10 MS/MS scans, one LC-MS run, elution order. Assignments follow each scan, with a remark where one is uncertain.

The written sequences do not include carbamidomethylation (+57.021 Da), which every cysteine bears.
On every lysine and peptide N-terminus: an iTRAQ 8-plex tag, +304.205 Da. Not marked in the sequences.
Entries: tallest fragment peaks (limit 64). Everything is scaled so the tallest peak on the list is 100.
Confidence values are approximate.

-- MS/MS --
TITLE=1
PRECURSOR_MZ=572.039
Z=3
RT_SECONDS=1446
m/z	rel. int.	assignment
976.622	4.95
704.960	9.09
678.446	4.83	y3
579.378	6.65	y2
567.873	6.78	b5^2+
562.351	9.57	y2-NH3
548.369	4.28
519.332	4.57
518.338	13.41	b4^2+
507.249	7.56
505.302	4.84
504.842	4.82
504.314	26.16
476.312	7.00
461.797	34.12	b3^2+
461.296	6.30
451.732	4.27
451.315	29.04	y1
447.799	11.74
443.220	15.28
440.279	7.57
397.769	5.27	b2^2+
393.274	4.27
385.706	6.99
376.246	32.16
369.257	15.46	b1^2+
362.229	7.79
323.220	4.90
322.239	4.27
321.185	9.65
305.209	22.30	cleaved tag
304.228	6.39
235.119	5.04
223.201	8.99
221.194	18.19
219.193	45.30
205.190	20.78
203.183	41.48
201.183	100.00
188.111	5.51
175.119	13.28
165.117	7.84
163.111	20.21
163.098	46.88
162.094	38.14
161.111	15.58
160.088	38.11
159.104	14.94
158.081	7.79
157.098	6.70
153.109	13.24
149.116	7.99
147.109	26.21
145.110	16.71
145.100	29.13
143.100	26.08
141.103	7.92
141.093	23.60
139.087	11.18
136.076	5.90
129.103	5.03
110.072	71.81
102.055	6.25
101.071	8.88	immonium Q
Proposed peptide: KGQLVQK selected as M+1 (fairly high, 85%)
Modifications: only the fixed ones
Molecular formula: C56[13C]21H137N20[15N]3O19
Neutral mass: 1713.095 Da (M+1 peak)

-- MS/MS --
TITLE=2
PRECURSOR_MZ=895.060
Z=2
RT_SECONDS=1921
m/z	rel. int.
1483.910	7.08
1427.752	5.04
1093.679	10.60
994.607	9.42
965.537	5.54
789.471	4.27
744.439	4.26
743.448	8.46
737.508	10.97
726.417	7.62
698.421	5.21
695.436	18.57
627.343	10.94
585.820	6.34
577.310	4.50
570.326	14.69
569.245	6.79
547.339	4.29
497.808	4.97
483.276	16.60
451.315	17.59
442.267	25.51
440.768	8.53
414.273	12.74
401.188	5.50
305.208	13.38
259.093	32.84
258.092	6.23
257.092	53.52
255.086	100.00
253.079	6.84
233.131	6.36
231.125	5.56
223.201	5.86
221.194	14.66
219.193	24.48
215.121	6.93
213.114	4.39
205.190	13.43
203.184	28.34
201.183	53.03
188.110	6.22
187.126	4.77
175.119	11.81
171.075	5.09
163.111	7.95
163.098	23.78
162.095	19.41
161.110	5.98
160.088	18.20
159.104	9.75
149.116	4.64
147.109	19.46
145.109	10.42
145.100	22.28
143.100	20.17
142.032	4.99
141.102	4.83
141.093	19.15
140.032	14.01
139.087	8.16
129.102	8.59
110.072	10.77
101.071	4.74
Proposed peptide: no reliable match
Neutral mass: 1788.105 Da

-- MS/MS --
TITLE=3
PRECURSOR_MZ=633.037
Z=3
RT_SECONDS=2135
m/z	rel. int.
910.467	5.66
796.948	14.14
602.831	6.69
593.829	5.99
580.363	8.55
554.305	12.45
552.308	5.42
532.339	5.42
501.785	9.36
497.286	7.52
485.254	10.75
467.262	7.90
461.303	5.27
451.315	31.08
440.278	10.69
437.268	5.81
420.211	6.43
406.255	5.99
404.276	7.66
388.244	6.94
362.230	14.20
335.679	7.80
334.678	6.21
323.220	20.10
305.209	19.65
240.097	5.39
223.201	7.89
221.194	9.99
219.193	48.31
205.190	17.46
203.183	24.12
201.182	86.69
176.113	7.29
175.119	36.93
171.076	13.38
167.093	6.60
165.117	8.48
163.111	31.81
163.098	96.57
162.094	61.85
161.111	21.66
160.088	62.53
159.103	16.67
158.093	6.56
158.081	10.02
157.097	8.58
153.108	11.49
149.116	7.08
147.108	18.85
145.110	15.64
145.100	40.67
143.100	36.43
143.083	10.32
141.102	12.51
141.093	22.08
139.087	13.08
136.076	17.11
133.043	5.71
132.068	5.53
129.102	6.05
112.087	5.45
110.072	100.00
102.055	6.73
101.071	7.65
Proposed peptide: no confident match
Neutral mass: 1896.089 Da

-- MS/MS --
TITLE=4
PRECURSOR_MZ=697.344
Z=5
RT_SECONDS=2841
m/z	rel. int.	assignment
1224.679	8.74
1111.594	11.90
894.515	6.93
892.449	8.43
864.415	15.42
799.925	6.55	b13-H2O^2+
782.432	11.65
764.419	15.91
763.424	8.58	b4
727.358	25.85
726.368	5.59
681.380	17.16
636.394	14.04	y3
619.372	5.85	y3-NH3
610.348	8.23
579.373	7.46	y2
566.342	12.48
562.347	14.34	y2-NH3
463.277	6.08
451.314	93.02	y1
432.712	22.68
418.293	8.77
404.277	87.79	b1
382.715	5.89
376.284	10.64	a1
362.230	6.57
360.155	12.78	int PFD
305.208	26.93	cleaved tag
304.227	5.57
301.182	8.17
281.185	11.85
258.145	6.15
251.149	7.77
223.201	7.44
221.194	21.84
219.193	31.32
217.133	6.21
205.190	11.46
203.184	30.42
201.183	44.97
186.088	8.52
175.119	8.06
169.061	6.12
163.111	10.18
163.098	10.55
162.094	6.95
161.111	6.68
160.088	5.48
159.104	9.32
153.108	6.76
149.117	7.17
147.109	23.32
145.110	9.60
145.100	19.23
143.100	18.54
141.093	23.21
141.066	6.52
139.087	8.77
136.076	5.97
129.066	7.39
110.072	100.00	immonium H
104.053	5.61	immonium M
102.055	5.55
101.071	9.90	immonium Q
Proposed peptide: VPFDAATLHTSTAMAAQHGMDDDGTGQK selected as M+1 (low, 60%)
Neutral mass: 3481.684 Da (M+1 peak)

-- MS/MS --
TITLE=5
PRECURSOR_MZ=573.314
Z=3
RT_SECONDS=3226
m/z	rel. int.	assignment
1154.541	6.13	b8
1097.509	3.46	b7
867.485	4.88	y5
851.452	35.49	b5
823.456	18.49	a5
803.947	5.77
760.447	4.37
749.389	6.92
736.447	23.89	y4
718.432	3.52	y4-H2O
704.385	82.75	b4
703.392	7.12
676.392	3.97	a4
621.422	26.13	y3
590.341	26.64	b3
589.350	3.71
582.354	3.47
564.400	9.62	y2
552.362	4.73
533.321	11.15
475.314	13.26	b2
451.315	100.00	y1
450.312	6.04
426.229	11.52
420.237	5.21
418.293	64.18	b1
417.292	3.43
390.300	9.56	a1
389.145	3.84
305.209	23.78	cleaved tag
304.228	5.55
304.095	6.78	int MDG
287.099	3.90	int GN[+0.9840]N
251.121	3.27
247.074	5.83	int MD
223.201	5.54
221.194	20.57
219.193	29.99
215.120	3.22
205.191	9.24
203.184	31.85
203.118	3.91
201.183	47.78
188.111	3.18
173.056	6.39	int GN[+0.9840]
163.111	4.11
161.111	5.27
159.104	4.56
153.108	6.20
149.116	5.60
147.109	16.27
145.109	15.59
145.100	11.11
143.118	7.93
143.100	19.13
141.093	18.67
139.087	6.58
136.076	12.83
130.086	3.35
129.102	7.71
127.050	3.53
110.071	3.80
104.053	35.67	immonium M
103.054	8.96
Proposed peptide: IGN[+0.9840]NFMDGLK (fairly high, 90%); or IGNN[+0.9840]FMDGLK (very low, 5%)
The peaks do not settle the modification site.
Modifications: deamidation on N3
Molecular formula: C62[13C]14H124N18[15N]2O22S
Neutral mass: 1716.920 Da

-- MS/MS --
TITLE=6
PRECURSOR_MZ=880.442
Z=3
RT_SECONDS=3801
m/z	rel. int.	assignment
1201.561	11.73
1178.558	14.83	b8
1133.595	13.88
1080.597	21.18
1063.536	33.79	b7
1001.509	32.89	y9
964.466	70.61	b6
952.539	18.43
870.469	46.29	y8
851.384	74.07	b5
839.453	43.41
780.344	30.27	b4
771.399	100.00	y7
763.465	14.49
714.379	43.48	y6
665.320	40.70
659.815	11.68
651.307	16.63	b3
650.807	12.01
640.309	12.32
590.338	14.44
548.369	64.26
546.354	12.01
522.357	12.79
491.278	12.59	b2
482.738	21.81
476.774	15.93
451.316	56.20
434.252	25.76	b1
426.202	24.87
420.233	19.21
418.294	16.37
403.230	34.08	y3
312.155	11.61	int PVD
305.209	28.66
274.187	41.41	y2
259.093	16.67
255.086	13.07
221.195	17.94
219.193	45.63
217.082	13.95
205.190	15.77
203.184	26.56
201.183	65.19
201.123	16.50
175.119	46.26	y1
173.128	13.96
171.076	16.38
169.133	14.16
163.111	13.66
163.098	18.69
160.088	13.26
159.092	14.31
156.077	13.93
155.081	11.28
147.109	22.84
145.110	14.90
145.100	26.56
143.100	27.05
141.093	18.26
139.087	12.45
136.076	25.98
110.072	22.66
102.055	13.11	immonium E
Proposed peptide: EGCEAIVDTGTSLMVGPVDEVR selected as M+1 (high, 99%)
Modifications: only the fixed ones
Molecular formula: C103[13C]7H184N29[15N]O40S2
Neutral mass: 2638.304 Da (M+1 peak)

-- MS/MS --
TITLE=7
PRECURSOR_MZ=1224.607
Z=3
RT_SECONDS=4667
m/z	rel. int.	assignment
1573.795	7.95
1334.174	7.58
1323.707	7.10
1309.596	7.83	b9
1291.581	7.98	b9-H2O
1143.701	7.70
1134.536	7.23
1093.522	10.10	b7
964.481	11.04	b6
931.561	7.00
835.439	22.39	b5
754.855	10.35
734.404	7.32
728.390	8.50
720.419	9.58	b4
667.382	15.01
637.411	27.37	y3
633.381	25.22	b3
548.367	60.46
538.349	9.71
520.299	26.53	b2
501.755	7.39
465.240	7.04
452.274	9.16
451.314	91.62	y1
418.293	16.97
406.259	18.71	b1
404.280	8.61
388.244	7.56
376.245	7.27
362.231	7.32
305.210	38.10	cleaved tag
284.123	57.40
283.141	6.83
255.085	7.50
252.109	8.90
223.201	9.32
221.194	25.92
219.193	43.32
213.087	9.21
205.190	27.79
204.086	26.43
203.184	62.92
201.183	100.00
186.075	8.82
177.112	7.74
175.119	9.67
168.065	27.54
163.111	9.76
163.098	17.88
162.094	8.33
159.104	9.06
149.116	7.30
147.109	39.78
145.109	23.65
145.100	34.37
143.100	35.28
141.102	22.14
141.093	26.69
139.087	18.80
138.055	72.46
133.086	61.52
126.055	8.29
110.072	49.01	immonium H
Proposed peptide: TNISDEESEQATEMLVHNAQNLM[+15.9949]QSVK selected as M+1 (low, 55%); or TNISDEESEQATEM[+15.9949]LVHNAQNLMQSVK selected as M+1 (very low, 15%); or TNISDEESEQATEM[+15.9949]LVHNAQN[+0.9840]LMQSVK (very low, 10%)
Neutral mass: 3670.799 Da (M+1 peak)

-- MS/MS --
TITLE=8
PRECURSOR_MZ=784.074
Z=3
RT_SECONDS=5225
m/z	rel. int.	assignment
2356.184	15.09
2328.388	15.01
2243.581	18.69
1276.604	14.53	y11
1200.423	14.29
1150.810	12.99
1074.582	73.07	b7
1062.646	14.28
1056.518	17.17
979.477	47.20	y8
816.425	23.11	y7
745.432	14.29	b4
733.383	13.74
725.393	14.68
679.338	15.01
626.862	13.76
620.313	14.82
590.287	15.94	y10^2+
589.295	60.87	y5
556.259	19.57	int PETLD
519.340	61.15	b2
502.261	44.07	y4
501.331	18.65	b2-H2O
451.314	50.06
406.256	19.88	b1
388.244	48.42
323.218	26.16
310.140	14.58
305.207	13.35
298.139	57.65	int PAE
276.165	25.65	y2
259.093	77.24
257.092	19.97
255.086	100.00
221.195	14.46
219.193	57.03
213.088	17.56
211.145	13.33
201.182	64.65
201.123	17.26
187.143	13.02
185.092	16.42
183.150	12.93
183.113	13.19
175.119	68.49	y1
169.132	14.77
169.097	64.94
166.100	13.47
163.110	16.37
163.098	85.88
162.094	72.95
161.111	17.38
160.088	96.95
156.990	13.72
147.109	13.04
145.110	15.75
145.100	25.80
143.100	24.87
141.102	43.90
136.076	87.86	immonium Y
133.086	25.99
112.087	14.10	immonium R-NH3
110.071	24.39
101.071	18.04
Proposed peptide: TLPETLDPAEYNISPETR (high, 99%)
Modifications: only the fixed ones
Molecular formula: C96[13C]7H164N25[15N]O36
Neutral mass: 2349.200 Da

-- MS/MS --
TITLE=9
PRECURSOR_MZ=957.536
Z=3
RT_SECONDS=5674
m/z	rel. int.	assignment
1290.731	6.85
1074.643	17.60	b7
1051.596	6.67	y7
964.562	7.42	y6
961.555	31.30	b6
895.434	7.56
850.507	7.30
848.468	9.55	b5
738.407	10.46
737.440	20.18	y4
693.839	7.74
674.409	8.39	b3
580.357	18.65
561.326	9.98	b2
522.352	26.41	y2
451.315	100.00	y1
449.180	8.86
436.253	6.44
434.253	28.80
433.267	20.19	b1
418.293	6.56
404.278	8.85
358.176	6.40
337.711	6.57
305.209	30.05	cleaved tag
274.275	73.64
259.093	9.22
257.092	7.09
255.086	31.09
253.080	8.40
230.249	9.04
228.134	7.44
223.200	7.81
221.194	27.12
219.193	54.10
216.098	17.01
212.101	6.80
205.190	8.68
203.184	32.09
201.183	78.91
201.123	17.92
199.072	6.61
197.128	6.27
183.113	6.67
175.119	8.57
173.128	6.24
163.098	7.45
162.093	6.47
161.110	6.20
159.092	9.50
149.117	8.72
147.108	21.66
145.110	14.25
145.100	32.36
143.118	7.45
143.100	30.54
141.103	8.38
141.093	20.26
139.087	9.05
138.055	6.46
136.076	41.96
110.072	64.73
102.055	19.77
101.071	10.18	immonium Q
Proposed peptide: QQLSSLITDLQSSISNLSQAK selected as M+1 (fairly high, 85%); or QQLSSLITDLQ[+0.9840]SSISNLSQAK (very low, 15%)
Deamidation and a 13C precursor both add about 1 Da.
Modifications: only the fixed ones
Molecular formula: C109[13C]14H213N33[15N]2O42
Neutral mass: 2869.586 Da (M+1 peak)

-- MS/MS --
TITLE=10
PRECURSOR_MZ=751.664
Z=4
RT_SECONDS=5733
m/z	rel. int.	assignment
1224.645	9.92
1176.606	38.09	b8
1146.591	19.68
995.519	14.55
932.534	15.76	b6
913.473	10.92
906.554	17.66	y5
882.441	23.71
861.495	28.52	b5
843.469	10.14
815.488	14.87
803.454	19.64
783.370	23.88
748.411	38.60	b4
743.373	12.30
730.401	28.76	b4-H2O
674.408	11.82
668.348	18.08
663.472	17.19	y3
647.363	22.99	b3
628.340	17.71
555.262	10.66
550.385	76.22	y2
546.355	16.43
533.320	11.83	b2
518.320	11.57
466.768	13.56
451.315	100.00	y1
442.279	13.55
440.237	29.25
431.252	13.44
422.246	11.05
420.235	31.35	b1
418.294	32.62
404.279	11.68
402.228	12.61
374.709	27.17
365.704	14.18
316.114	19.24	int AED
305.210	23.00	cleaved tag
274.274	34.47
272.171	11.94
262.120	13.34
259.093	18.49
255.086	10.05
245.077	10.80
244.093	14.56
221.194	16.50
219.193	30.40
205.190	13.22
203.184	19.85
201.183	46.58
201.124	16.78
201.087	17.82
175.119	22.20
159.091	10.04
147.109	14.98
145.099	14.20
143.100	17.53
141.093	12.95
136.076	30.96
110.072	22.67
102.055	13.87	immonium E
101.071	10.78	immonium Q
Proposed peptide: DLNTLAEDLLSSGTFNVDQIVK selected as M+3 (fairly high, 95%); or DLNTLAEDLLSSGTFN[+0.9840]VDQIVK selected as M+2 (very low, 5%)
Deamidation and a 13C precursor both add about 1 Da.
Modifications: only the fixed ones
Molecular formula: C118[13C]14H218N32[15N]2O44
Neutral mass: 3002.627 Da (M+3 peak)

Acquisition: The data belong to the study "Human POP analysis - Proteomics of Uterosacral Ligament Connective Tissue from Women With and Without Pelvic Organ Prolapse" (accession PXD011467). Species: Homo sapiens. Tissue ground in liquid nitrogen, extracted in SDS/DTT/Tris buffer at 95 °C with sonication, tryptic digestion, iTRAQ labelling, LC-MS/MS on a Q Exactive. Recorded for this sample: material: uterosacral ligament connective tissue. Digestion was done with trypsin. These spectra were measured on Q Exactive.